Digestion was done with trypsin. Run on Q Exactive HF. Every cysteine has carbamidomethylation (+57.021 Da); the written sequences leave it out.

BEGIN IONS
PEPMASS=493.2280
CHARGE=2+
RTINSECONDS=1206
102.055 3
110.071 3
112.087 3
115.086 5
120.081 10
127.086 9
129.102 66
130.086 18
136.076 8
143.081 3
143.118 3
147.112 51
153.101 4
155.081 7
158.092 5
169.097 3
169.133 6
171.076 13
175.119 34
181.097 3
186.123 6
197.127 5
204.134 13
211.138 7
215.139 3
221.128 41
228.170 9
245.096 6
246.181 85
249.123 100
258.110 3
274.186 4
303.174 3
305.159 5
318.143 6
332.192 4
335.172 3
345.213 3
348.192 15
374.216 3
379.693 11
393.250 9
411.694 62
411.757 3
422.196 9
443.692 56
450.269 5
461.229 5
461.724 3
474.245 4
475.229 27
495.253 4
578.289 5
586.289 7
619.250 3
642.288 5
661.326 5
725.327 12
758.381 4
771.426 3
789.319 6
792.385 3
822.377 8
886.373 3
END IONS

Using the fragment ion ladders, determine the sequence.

Given a precursor m/z of 493.2280 and a charge of 2+, the neutral mass equals 984.441 Da.

In the y series, reading runs from the C-terminus and begins at water plus a proton (19.018):
y1 147.112: +128.094 = K
y2 204.134: +57.022 = G
y ion 332.192: +128.058 = a gap, perhaps Q, or A + G
y ion 495.253: +163.061 = Y
y ion 642.288: +147.035 = M(+15.99)
y ion 789.319: +147.031 = M(+15.99)
y ion 886.373: +97.054 = P
The gap from the last y ion to the whole peptide (MH+) is 99.08, which corresponds to V

Putting the steps together: VPM[+15.9949]M[+15.9949]Y<gap 128.058>GK. This is not a full sequence.

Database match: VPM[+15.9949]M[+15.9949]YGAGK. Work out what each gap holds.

The gap of 128.058 is GA, calculated 128.059.
Peptide mass: 984.441 Da (calculated).

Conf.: 99%
Fragment matches: 129.102 [y1-H2O], 130.086 [y1-NH3], 136.076 [immonium Y], 147.112 [y1], 169.133 [a2], 186.123 [y2-H2O], 197.127 [b2], 204.134 [y2], 332.192 [y4], 411.694 [y8-CH4SO++], 443.692 [y8++], 461.229 [p-CH4SO++], 495.253 [y5], 578.289 [y6-CH4SO], 642.288 [y6], 725.327 [y7-CH4SO], 789.319 [y7], 822.377 [y8-CH4SO], 886.373 [y8]